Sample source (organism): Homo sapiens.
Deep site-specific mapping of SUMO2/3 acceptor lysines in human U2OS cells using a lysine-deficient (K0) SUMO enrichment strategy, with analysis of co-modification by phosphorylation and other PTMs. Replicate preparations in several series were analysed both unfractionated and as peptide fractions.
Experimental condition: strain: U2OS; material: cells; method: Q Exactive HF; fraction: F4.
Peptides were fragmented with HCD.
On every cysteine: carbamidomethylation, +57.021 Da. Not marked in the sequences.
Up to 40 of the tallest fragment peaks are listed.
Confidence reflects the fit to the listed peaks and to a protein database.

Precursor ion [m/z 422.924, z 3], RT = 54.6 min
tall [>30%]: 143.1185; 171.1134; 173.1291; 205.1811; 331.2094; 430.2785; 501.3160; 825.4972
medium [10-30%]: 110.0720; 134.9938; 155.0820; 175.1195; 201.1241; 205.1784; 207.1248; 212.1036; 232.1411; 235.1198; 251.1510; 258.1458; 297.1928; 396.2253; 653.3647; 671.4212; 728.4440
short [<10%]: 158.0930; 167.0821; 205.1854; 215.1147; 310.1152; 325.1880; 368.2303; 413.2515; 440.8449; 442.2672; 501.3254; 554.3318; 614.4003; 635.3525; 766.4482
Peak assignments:
mz,ion
175.1195,y1 +R
232.1411,y2 +G
331.2094,y3 +V
430.2785,y4 +V
501.3160,y5 +A
614.4003,y6 +L
671.4212,y7 +G
728.4440,y8 +G
825.4972,y9 +P
413.2515,y9²⁺
201.1241,b2 +SL
258.1458,b3 +G
442.2672,b5 +LA
653.3647,b8 +PGG
766.4482,b9 +L
158.0930,y1-NH3
215.1147,y2-NH3
635.3525,b8-H2O
173.1291,a2
143.1185,int LG-CO
155.0820,int PG
171.1134,int LG
212.1036,int PGG
325.1880,int PGGL
396.2253,int PGGLA
Putative peptide: SLGLAPGGLAVVGR (prob. 99%)
Molecular formula: C56H99N17O16
Theoretical neutral mass: 1265.7456 Da
Organism: Homo sapiens
Neutral mass: 1265.750 Da
Order not shown by the fragments: S1-L2, L4-A5